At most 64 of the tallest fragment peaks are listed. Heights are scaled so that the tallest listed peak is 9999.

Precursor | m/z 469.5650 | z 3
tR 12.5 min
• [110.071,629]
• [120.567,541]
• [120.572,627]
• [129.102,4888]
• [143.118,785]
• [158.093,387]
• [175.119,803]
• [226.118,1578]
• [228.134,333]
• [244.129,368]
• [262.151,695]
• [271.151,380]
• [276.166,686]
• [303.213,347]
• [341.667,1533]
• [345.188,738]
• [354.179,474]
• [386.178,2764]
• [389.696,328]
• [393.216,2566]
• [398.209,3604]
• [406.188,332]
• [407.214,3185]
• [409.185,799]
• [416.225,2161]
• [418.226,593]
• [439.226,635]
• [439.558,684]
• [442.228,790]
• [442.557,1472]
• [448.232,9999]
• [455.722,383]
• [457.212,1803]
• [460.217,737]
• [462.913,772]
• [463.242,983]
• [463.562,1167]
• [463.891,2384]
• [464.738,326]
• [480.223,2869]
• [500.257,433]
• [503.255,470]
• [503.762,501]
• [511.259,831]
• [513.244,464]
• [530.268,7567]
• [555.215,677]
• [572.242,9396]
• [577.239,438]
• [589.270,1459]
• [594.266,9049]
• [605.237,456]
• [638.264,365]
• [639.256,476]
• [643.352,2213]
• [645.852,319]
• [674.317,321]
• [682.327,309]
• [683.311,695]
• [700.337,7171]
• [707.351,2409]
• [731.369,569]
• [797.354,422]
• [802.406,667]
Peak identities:
175.119 → y1 +R
262.151 → y2 +S
409.185 → y3 +M[+15.9949]
480.223 → y4 +A
594.266 → y5 +N
707.351 → y6 +I
354.179 → y6(2+)
418.226 → y7(2+) +K
511.259 → y9(2+) +AD
271.151 → b2 +RN
386.178 → b3 +D
457.212 → b4 +A
572.242 → b5 +D
700.337 → b6 +K
407.214 → b7(2+) +I
158.093 → y1-17
345.188 → y3-64
416.225 → y4-64
530.268 → y5-64
577.239 → y5-17
643.352 → y6-64
555.215 → b5-17
682.327 → b6-18
683.311 → b6-17
341.667 → b6-18(2+)
398.209 → b7-18(2+)
455.722 → b8-17(2+)
448.232 → prec-64(3+)
463.562 → prec-18(3+)
463.891 → prec-17(3+)
228.134 → internal IN
244.129 → internal DK
Candidates, best first: {"RNDADKINAM[+15.9949]SR": 0.99}
Modifications: oxidation on M10 | Chemical formula: C54H95N21O21S | Calculated mass: 1405.6732 Da | Mass error: -0.0 ppm | Share of listed intensity explained: 75% | From protein: Condensin complex subunit capg-1 (capg-1, G5EFJ4) | Protein positions: 518-529 | Measured neutral mass: 1405.673 Da

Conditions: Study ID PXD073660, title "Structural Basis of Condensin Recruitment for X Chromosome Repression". Sample organism: Caenorhabditis elegans. Recorded for this sample: treatment: BS3 cross-linking; dose: 0.5 mM BS3; extract: in-gel trypsin digest of cross-linked bands. Proteins were digested with trypsin. Run on Orbitrap Ascend.